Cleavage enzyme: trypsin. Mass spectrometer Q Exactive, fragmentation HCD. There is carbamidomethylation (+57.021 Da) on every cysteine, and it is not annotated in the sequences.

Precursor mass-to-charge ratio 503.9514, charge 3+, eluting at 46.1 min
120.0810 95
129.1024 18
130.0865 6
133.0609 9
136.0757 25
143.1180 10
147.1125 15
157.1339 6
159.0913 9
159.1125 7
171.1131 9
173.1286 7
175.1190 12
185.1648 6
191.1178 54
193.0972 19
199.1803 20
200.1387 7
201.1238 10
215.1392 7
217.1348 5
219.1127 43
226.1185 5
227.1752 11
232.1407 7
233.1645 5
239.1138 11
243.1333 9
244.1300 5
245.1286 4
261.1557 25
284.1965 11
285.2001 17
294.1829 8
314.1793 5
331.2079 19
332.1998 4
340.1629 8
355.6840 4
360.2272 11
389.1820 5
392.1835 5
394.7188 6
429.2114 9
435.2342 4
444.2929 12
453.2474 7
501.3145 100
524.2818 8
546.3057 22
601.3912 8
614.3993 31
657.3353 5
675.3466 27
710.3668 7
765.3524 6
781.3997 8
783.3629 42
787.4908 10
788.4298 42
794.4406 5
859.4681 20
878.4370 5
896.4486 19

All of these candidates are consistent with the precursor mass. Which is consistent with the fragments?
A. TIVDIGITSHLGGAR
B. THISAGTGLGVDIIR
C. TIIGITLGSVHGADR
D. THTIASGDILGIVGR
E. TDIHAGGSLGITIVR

D = THTIASGDILGIVGR.

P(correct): 0.99
Assignments:
| m/z | ion |
|---|---|
| 175.1190 | y1 |
| 232.1407 | y2 |
| 239.1138 | b2 |
| 284.1965 | internal ILG |
| 314.1793 | y3-NH3 |
| 331.2079 | y3 |
| 340.1629 | b3 |
| 392.1835 | b8^2 |
| 435.2342 | b4-H2O |
| 444.2929 | y4 |
| 453.2474 | b4 |
| 501.3145 | y5 |
| 524.2818 | b5 |
| 614.3993 | y6 |
| 765.3524 | b8-H2O |
| 783.3629 | b8 |
| 878.4370 | b9-H2O |
| 896.4486 | b9 |
Probable co-eluting peptide: FAIEWVNK [z=2] - y1 147.1125, b2 219.1127, y2 261.1557, b3 332.1998, y3 360.2272, y4 546.3057, y5 675.3466, y6 788.4298, y7 859.4681